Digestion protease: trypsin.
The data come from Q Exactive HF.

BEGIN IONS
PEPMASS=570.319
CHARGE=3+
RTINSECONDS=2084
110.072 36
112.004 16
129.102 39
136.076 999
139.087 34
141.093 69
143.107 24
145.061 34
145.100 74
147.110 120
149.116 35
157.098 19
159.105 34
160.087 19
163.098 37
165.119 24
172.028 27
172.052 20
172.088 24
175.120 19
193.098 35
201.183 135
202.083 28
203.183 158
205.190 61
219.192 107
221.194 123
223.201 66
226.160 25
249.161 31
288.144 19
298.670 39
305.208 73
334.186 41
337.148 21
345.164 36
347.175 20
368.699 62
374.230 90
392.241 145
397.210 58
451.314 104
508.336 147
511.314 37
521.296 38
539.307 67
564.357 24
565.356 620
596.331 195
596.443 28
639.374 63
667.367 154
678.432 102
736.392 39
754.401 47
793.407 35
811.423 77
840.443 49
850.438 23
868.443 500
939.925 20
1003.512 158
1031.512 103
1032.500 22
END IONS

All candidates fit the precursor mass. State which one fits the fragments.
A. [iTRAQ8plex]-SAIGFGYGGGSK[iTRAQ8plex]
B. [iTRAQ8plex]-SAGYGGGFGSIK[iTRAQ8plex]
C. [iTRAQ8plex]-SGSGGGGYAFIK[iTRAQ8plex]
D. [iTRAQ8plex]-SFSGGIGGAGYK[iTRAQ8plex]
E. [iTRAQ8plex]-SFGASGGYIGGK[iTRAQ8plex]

Answer: E

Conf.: high
Fragment matches:
mz,ion
136.076,Imm-Y
565.356,y3
868.443,b7
596.331,b3
1003.512,a8
667.367,b4
508.336,y2
392.241,b1
451.314,y1
1031.512,b8
678.432,y4
811.423,b6
305.208,cleaved tag
539.307,b2
639.374,a4
840.443,a7
754.401,b5
736.392,b5-H2O
521.296,b2-H2O
511.314,a2
793.407,b6-H2O
145.061,internal SG
202.083,internal SGG
226.160,y1²⁺
850.438,b7-H2O